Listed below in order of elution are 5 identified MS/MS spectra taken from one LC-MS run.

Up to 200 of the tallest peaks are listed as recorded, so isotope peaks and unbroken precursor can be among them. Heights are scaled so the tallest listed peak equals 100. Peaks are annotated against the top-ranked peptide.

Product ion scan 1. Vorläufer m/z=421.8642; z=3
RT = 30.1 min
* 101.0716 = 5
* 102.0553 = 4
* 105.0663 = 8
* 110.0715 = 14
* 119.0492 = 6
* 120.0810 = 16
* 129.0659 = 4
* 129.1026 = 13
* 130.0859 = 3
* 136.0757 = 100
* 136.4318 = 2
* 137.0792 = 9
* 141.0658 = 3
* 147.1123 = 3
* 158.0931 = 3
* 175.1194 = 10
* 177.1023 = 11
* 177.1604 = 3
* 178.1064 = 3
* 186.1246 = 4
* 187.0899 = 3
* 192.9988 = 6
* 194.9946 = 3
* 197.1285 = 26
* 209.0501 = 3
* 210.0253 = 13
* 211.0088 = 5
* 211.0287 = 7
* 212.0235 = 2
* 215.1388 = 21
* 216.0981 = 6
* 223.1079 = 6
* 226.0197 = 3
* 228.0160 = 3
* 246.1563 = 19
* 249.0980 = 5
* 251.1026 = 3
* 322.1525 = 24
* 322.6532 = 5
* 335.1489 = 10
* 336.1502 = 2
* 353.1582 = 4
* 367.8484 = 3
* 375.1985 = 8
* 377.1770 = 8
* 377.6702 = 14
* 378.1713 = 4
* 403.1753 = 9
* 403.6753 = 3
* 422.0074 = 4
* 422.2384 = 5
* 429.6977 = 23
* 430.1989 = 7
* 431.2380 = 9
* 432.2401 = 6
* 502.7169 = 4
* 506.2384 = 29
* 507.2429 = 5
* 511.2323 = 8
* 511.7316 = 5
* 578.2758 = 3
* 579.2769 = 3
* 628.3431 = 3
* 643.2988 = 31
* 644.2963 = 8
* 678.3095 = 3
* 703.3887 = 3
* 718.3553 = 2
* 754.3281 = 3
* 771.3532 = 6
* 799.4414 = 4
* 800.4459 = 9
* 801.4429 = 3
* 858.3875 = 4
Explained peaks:
| m/z | ion |
|---|---|
| 175.12 | y1 +R |
| 246.16 | y2 +A |
| 375.20 | y3 +E |
| 506.24 | y4 +M |
| 643.30 | y5 +H |
| 322.15 | y5^2 |
| 771.35 | y6 +Q |
| 858.39 | y7 +S |
| 429.70 | y7^2 |
| 511.23 | y8^2 +Y |
| 158.09 | y1-NH3 |
| 754.33 | y6-NH3 |
| 377.18 | y6-H2O^2 |
| 377.67 | y6-NH3^2 |
| 502.72 | y8-NH3^2 |
| 102.06 | a1 |
| 215.14 | a2 |
| 216.10 | internal-SQ |
| 223.11 | internal-YS-CO |
| 251.10 | internal-YS |
| 335.15 | internal-SQH-H2O |
| 353.16 | internal-SQH |
| 101.07 | imm. Q |
| 110.07 | imm. H |
| 136.08 | imm. Y |
| 137.08 | imm. Y 13C |
| 322.65 | y5^2 13C |
| 336.15 | internal-SQH-H2O 13C |
| 378.17 | y6-NH3^2 13C |
| 430.20 | y7^2 13C |
| 507.24 | y4 13C |
| 511.73 | y8^2 13C |
| 644.30 | y5 13C |
Ranked matches:
1. ELYSQHMEAR: very high, 99%
Chemical formula: C53H82N16O18S | Share of listed intensity explained: 64% | Cleavages seen: 8 of 9 | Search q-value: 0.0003

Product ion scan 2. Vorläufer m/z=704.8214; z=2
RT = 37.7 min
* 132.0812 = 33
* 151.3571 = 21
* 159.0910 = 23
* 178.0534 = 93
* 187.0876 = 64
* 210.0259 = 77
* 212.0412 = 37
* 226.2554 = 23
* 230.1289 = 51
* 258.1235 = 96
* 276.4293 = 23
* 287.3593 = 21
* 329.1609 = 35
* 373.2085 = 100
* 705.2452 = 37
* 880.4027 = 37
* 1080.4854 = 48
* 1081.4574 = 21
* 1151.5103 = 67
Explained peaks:
| m/z | ion |
|---|---|
| 373.21 | y3 +PEK |
| 880.40 | y7 |
| 1080.49 | y9 +AE |
| 258.12 | b2 +AW |
| 329.16 | b3 +A |
| 230.13 | a2 |
| 159.09 | imm. W |
Ranked matches:
1. AWAAETNYEPEK: high, 90%
Chemical formula: C63H89N15O22 | Share of listed intensity explained: 43% | Cleavages seen: 4 of 11 | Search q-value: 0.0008

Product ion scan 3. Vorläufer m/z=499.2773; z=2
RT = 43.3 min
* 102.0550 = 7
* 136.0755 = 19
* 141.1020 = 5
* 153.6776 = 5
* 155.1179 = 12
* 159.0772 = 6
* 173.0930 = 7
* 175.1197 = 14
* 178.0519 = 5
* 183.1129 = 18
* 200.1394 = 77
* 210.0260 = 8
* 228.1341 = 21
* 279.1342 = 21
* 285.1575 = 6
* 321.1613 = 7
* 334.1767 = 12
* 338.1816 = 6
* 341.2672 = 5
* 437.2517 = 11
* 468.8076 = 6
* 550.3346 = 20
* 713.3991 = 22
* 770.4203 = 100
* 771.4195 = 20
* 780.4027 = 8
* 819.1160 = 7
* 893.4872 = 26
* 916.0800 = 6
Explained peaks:
| m/z | ion |
|---|---|
| 175.12 | y1 +R |
| 338.18 | y2 +Y |
| 437.25 | y3 +V |
| 550.33 | y4 +I |
| 713.40 | y5 +Y |
| 770.42 | y6 +G |
| 228.13 | b2 +NL |
| 285.16 | b3 +G |
| 200.14 | a2 |
| 334.18 | internal-LGY |
| 136.08 | imm. Y |
| 771.42 | y6 13C |
Ranked matches:
1. NLGYIVYR: very high, 99%
Chemical formula: C47H72N12O12 | Share of listed intensity explained: 67% | Cleavages seen: 6 of 7 | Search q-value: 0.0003

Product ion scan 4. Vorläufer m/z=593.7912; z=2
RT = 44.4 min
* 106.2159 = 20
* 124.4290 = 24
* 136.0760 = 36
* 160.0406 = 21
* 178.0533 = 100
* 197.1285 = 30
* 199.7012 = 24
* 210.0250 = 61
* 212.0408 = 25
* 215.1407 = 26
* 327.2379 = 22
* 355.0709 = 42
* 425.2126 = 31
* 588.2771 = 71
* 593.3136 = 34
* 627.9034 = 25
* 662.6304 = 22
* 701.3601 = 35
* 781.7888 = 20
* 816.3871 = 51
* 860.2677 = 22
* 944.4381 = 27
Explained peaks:
| m/z | ion |
|---|---|
| 425.21 | y3 +SYR |
| 588.28 | y4 +Y |
| 701.36 | y5 +L |
| 816.39 | y6 +D |
| 944.44 | y7 +Q |
| 215.14 | a2 |
| 136.08 | imm. Y |
Ranked matches:
1. ELQDLYSYR: very high, 99%
Chemical formula: C53H79N13O18 | Share of listed intensity explained: 36% | Cleavages seen: 5 of 8 | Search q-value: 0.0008

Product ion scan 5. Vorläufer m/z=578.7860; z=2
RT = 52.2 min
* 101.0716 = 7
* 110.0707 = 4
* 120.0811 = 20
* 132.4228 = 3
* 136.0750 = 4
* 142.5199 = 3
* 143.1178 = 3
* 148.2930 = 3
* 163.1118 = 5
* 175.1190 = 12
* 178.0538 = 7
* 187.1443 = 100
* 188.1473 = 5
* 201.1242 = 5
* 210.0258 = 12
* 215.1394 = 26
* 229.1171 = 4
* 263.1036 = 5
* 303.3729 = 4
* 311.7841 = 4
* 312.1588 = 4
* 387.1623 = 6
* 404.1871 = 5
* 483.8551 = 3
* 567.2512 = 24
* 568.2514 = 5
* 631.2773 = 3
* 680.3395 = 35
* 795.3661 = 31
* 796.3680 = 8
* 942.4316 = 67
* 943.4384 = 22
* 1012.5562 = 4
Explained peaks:
| m/z | ion |
|---|---|
| 175.12 | y1 +R |
| 404.19 | y3 +ND |
| 567.25 | y4 +Y |
| 680.34 | y5 +L |
| 795.37 | y6 +D |
| 942.43 | y7 +F |
| 215.14 | b2 +TL |
| 387.16 | y3-NH3 |
| 187.14 | a2 |
| 201.12 | internal-DL-CO |
| 229.12 | internal-DL |
| 263.10 | internal-FD |
| 120.08 | imm. F |
| 136.08 | imm. Y |
| 188.15 | a2 13C |
| 568.25 | y4 13C |
| 796.37 | y6 13C |
| 943.44 | y7 13C |
Ranked matches:
1. TLFDLYNDR: very high, 99%
Chemical formula: C52H77N13O17 | Share of listed intensity explained: 85% | Cleavages seen: 6 of 8 | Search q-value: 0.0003

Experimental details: Digest: trypsin. Data were collected with HCD fragmentation on Q Exactive.